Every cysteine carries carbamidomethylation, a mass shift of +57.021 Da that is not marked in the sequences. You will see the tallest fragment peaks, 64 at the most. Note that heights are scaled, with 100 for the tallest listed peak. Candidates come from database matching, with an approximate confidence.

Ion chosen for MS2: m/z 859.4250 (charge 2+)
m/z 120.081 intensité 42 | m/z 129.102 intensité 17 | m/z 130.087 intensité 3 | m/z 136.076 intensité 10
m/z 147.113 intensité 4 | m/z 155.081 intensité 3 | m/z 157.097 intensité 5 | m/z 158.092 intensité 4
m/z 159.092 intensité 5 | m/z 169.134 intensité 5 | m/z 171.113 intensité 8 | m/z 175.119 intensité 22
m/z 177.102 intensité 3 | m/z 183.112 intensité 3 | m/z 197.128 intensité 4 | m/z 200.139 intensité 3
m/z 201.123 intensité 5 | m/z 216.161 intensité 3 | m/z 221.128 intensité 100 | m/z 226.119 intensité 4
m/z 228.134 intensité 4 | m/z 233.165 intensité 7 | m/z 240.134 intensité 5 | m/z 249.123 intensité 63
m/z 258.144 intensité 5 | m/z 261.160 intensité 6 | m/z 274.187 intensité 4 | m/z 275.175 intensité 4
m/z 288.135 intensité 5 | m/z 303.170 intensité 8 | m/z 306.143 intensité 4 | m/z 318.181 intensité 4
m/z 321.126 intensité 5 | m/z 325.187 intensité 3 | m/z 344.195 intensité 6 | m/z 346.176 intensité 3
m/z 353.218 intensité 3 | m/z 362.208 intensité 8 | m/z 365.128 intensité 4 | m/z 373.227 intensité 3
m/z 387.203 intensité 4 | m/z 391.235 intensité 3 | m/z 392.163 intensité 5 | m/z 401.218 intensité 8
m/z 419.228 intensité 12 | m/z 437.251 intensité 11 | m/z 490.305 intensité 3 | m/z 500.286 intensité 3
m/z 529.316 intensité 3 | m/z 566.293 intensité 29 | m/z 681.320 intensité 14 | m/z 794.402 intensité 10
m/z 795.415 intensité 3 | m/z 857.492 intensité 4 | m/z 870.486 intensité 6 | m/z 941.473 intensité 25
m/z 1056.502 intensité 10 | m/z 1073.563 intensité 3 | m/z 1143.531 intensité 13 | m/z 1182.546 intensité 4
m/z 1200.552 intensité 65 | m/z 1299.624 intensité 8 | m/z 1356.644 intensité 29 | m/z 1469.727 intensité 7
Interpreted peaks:
y1+: 175.12
y2+: 274.19
y3+: 437.25
y4+: 566.29
y5+: 681.32
y6+: 794.40
y7+: 941.47
y8+: 1056.50
y9+: 1143.53
y10+: 1200.55
y11+: 1299.62
y12+: 1356.64
y13+: 1469.73
b2+: 249.12
b3+: 362.21
b4+: 419.23
y1-NH3+: 158.09
y10-H2O+: 1182.55
b3-H2O+: 344.20
b4-H2O+: 401.22
b5-H2O+: 500.29
a2+: 221.13
a4+: 391.24
int GV-CO: 129.10
int GV: 157.10
int LG: 171.11
int FL-CO: 233.17
int FL: 261.16
int FLG: 318.18
imm F: 120.08
imm Y: 136.08
Hits:
  TFLGVGSDFIDEYVR | 0.99
Calculated monoisotopic mass: 1716.8359 Da | Error: -0.3 ppm | Cleavages seen: 13 of 14 | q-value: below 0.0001 | Measured neutral mass: 1716.835 Da | Order taken from the database: T1-F2

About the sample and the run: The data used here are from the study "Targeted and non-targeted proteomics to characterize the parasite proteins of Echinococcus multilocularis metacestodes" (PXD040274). Origin (species): Echinococcus multilocularis. Vesicle tissue lysed in 8 M urea, reduced, alkylated, short SDS-PAGE, lane cut into five slices, in-gel trypsin digestion; nanoLC C18 40-min gradient on Q Exactive, data-dependent top-10 label-free acquisition. The sample: material: metacestode vesicle tissue; method: nanoLC C18, Q Exactive, data-dependent label-free. Digestion: trypsin. The fragments were produced by HCD.